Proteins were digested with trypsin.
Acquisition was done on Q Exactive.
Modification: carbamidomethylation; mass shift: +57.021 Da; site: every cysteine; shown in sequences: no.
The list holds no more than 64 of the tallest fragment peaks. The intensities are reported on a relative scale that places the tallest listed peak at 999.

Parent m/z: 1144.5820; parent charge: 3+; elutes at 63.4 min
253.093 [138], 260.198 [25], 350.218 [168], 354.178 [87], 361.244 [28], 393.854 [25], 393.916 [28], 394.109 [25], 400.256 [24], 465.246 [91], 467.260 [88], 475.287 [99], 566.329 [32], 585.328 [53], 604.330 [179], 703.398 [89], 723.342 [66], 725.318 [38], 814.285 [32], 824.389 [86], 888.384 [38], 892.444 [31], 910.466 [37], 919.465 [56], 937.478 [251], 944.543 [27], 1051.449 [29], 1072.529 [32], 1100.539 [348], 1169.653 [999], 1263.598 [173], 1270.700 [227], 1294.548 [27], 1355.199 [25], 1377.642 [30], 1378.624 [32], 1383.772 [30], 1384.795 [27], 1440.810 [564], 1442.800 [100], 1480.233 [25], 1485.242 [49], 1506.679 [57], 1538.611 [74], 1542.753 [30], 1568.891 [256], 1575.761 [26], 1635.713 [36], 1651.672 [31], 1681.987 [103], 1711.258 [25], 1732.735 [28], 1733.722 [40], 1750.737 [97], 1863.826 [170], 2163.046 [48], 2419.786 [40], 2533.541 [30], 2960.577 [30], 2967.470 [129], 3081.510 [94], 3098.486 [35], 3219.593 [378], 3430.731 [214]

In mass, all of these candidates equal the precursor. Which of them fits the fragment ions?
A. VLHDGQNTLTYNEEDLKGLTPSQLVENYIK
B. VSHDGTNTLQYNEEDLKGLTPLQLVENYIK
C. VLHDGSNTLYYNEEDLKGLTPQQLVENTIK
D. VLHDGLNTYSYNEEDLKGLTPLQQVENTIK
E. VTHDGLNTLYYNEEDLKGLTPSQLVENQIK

The answer is C. Looking at matched b and y ions, we get 5 for A, 1 for B, 28 for C, 23 for D and 1 for E.

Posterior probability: 99%
Labelled peaks: 1169.653 y10, 1440.810 y13, 3219.593 y28, 1100.539 b10, 1568.891 y14, 937.478 b9, 1270.700 y11, 604.330 y5, 1263.598 b11, 1863.826 b16, 350.218 b3, 253.093 internal HD, 2967.470 y26, 1681.987 y15, 475.287 y4, 1750.737 b15, 465.246 b4, 703.398 y6, 467.260 internal PQQL, 354.178 internal PQQ, 824.389 b8, 723.342 b7, 1506.679 b13, 919.465 b9-H2O, 585.328 y10(2+), 1733.722 b15-NH3, 1635.713 b14, 1072.529 b19-H2O(2+), 566.329 internal PQQLV, 1383.772 y12, 1377.642 b12, 1732.735 b15-H2O, 361.244 y3, 944.543 y8, 260.198 y2, 1355.199 y23(2+), 400.256 internal KGLT